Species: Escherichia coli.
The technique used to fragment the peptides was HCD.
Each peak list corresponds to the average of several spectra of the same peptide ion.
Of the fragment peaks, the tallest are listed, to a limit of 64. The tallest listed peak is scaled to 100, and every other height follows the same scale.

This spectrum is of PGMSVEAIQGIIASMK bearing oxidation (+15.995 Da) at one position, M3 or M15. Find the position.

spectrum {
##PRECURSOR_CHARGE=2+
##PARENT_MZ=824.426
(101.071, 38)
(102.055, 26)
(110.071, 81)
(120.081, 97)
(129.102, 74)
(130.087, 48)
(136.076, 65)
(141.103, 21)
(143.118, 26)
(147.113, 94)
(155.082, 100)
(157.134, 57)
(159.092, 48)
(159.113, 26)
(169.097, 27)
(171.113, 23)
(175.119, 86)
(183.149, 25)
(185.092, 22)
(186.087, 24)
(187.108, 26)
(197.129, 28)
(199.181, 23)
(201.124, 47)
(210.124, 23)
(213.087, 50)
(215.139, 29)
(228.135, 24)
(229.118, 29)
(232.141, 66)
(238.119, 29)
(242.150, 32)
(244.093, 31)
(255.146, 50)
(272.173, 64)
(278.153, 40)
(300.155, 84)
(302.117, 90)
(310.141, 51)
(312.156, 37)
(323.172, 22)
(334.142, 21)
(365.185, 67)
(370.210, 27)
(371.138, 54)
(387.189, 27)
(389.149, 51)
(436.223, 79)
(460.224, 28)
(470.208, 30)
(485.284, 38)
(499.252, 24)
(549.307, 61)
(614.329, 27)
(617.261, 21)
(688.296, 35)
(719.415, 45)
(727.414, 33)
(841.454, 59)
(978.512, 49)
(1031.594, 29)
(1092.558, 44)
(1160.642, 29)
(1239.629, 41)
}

Putting the modification on M3 matches b3 at 302.117, y3 at 365.185 and y4 at 436.223; putting it on M15 does not. The modification is located at M3, i.e. PGM[Oxidation]SVEAIQGIIASMK.

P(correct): 0.99
Ions assigned: 147.113 [y1] | 278.153 [y2] | 365.185 [y3] | 436.223 [y4] | 549.307 [y5] | 719.415 [y7] | 1031.594 [y10] | 1160.642 [y11] | 155.082 [b2] | 302.117 [b3] | 389.149 [b4] | 617.261 [b6] | 688.296 [b7] | 129.102 [y1-H2O] | 130.087 [y1-NH3] | 238.119 [b3-CH4SO] | 371.138 [b4-H2O] | 470.208 [b5-H2O] | 300.155 [int(VEA)] | 334.142 [int(M[Oxidation]SV)] | 370.210 [int(AIQG)] | 387.189 [int(SVEA)] | 101.071 [Q immonium] | 102.055 [E immonium]